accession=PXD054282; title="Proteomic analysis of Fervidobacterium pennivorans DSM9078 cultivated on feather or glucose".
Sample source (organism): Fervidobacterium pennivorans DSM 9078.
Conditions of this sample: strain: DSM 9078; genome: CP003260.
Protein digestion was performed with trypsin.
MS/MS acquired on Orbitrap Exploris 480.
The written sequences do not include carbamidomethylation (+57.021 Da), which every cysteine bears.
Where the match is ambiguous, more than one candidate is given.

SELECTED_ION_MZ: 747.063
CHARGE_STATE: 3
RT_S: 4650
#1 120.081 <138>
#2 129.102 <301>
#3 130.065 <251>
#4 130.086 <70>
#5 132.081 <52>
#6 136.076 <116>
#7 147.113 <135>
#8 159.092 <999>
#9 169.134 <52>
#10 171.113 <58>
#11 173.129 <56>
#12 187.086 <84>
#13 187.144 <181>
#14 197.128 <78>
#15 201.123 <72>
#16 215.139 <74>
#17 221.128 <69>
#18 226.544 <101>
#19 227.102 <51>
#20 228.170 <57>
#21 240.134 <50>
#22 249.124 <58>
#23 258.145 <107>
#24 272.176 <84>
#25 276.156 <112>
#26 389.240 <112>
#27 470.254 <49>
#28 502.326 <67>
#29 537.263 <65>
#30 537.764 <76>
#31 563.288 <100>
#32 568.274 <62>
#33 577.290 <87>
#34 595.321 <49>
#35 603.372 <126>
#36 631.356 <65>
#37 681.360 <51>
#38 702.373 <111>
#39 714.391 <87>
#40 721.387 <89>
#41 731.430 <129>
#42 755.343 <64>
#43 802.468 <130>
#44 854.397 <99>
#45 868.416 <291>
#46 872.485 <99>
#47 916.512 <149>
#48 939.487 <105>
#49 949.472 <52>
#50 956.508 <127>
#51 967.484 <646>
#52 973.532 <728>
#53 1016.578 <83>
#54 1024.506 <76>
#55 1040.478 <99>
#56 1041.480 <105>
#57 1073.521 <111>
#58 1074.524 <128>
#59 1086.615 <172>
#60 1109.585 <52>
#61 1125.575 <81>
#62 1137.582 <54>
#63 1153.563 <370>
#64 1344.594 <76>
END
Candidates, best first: {"ISGLSHGTDVWLGNAQTLIEK": "99%"}
Molecular formula: C99H159N27O32
Matched intensity: 66%
Bonds covered: 15 of 20
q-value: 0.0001
Stretches of unproven order: I1-S2, L4-H6, G7-D9
Marked peaks: 147.113 -> y1, 276.156 -> y2, 389.240 -> y3, 502.326 -> y4, 603.372 -> y5, 731.430 -> y6, 802.468 -> y7, 916.512 -> y8, 973.532 -> y9, 1086.615 -> y10, 201.123 -> b2, 258.145 -> b3, 595.321 -> b6, 868.416 -> b9, 967.484 -> b10, 1153.563 -> b11, 577.290 -> b11 2+, 129.102 -> y1-H2O, 130.086 -> y1-NH3, 956.508 -> y9-NH3, 240.134 -> b3-H2O, 949.472 -> b10-H2O, 173.129 -> a2, 939.487 -> a10, 1125.575 -> a11, 171.113 -> internal GL, 187.144 -> internal TL-CO, 197.128 -> internal TL-H2O, 215.139 -> internal TL, 159.092 -> immonium W